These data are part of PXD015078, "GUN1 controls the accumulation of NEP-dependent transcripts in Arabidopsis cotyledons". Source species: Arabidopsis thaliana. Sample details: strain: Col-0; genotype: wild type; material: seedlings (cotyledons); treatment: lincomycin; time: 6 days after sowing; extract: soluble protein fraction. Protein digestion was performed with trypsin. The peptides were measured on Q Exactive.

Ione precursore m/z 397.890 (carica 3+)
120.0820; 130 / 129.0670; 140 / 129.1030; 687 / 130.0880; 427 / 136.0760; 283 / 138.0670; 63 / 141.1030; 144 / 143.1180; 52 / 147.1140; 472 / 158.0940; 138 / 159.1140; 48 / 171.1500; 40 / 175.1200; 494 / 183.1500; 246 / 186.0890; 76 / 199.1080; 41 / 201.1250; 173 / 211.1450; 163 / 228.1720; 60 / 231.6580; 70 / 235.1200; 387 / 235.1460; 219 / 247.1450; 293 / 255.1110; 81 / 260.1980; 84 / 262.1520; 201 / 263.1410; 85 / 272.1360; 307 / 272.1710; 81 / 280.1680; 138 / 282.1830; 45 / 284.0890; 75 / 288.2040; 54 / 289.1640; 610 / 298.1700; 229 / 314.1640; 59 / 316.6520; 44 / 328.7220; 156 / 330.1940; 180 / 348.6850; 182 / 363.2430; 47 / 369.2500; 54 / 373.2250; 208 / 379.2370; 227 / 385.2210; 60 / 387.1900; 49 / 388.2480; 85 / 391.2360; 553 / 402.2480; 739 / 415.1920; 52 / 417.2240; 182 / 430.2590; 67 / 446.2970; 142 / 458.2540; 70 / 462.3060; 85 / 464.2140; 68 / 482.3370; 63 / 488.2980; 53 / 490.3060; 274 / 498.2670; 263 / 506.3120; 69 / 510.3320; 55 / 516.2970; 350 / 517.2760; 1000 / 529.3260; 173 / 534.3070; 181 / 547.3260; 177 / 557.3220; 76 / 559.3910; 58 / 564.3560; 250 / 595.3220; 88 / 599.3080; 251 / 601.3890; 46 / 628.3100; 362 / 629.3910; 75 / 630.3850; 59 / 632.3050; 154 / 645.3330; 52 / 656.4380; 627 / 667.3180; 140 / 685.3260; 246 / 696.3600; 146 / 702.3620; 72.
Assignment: KVYVGQDLNR, more likely than not; KVYVGQDINR, less likely
Mass alone cannot separate the I and L versions.
Neutral mass: 1190.648 Da
Peak annotations (first sequence): 136.0760 (imm. Y) | 158.0940 (y1-NH3) | 175.1200 (y1) | 211.1450 (b2-NH3) | 228.1720 (b2) | 272.1360 (y2-NH3) | 289.1640 (y2) | 314.1640 (y5-H2O(2+)) | 363.2430 (a3) | 373.2250 (b3-H2O) | 385.2210 (y3-NH3) | 391.2360 (b3) | 402.2480 (y3) | 490.3060 (b4) | 517.2760 (y4) | 547.3260 (b5) | 628.3100 (y5-NH3) | 645.3330 (y5) | 685.3260 (y6-NH3) | 702.3620 (y6)